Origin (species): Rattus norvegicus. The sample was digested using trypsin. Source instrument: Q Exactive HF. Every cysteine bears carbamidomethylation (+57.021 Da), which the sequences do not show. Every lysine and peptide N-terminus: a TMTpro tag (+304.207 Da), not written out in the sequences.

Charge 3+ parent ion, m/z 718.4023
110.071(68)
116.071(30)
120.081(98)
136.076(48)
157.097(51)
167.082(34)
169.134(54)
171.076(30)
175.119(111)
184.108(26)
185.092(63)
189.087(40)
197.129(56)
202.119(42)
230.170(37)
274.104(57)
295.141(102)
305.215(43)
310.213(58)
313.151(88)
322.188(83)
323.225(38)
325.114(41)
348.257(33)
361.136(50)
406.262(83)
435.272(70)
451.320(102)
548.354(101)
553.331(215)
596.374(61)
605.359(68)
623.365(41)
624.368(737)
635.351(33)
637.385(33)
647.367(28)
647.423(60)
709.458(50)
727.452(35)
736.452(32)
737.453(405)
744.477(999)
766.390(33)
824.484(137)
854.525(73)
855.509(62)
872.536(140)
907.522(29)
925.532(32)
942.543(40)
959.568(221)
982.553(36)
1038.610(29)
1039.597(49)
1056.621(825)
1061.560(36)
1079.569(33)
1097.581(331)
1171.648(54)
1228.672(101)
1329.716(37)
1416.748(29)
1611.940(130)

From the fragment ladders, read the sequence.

With a charge of 3+, the precursor at m/z 718.4023 amounts to 2152.185 Da as a neutral molecule.

y ladder, starting at 19.018 for water plus a proton, read from the C-terminus:
y1 175.119: +156.101 = R
y2 322.188: +147.069 = F
y3 435.272: +113.084 = L/I
y4 548.354: +113.082 = L/I
y5 647.423: +99.069 = V
y6 744.477: +97.054 = P
y7 872.536: +128.059 = Q
y8 959.568: +87.032 = S
y9 1056.621: +97.053 = P
y10 1171.648: +115.027 = D
y11 1228.672: +57.024 = G
y12 1329.716: +101.044 = T
y13 1416.748: +87.032 = S
From the end of the y ladder to the whole peptide (MH+): 736.44 = a stretch of undetermined residues

b series read N-terminus first; origin at a proton (1.007):
b1 406.262: +405.255 = T with the terminal +304.21
b2 553.331: +147.069 = F
b3 624.368: +71.037 = A
b4 737.453: +113.085 = L/I
b5 824.484: +87.031 = S
b6 925.532: +101.048 = T
b7 982.553: +57.021 = G
b8 1097.581: +115.028 = D

Peptide matched to the spectrum: TFALSTGDPSQPVLLFR, computed mass 2152.185 Da. The masses do not tell L from I, so that choice is not read from the ladders.

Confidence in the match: 99%
What each peak is: immonium F = 120.081, PS-28 internal = 157.097, PS-18 internal = 167.082, PV-28 internal = 169.134, ST-18 internal = 171.076, y1 = 175.119, PS internal = 185.092, ST internal = 189.087, PV internal = 197.129, TGD internal = 274.104, PSQ-18 internal = 295.141, intact tag = 305.215, PVL internal = 310.213, PSQ internal = 313.151, y2 = 322.188, STGD internal = 361.136, b1 = 406.262, y3 = 435.272, y4 = 548.354, b2 = 553.331, a3 = 596.374, b3 = 624.368, y5 = 647.423, a4 = 709.458, y6-17 = 727.452, b4 = 737.453, y6 = 744.477, b5 = 824.484, y7-17 = 855.509, y7 = 872.536, b6-18 = 907.522, b6 = 925.532, y8-17 = 942.543, y8 = 959.568, b7 = 982.553, y9-18 = 1038.610, y9-17 = 1039.597, y9 = 1056.621, b8-18 = 1079.569, b8 = 1097.581, y10 = 1171.648, y11 = 1228.672, y12 = 1329.716, y13 = 1416.748